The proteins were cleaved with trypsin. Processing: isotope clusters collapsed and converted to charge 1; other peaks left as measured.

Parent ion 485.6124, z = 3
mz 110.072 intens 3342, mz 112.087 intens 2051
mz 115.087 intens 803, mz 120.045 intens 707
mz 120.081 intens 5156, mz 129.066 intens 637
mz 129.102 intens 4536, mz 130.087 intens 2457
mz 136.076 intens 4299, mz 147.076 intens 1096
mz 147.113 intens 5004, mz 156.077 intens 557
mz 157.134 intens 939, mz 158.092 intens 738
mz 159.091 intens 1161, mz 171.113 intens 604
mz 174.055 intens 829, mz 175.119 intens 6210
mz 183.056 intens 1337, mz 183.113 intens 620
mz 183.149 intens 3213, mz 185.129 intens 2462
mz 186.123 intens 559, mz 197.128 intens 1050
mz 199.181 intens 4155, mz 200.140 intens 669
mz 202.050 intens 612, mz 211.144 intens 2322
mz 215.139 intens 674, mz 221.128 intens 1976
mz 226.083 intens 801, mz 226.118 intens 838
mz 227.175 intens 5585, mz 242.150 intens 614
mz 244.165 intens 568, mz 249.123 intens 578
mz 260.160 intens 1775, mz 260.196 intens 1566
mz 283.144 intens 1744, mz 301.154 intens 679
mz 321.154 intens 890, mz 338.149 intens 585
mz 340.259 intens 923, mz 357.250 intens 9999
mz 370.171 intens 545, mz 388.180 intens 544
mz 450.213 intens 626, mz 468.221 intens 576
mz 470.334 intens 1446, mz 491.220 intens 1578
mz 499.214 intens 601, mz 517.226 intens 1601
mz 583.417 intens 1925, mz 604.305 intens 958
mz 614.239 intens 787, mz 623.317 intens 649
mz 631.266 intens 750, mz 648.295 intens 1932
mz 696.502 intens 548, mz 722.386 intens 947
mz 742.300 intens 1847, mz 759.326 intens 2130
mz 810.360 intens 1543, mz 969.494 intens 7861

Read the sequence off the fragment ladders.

Precursor m/z 485.6124, charge 3+, neutral mass 1453.815 Da.

y series, read from the C-terminus, starting from water plus a proton (19.018):
y1 147.113: +128.095 = K
y2 260.196: +113.083 = L/I
y3 357.250: +97.054 = P
y4 470.334: +113.084 = L/I
y5 583.417: +113.083 = L/I
y6 696.502: +113.085 = L/I
The last y ion falls 758.32 short of MH+, which corresponds to a stretch of undetermined residues

From a start of one proton (1.007), the b ions read from the N-terminal end:
b2 186.123: +185.116 = a gap consistent with G + K
b3 301.154: +115.031 = D
b4 388.180: +87.026 = S
b5 517.226: +129.046 = E
b6 631.266: +114.040 = N
b7 759.326: +128.060 = Q

Putting the steps together: (185.116 Da)DSENQLLLPLK. This is not a full sequence. Read L as L or I.

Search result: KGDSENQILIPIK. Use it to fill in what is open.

185.116 Da is KG, whose residues add up to 185.116.
Peptide mass: 1453.814 Da (calculated).

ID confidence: 99%
Peak assignments:
ion	m/z
y3	357.250
y1	147.113
y1-18	129.102
y1-17	130.087
b7	759.326
y5	583.417
b7-17	742.300
b5	517.226
y2	260.196
y4	470.334
ILI internal	340.259
b6-17	614.239
b6	631.266
b3	301.154
b5-18	499.214
b2	186.123
y6	696.502
b4-18	370.171
b4	388.180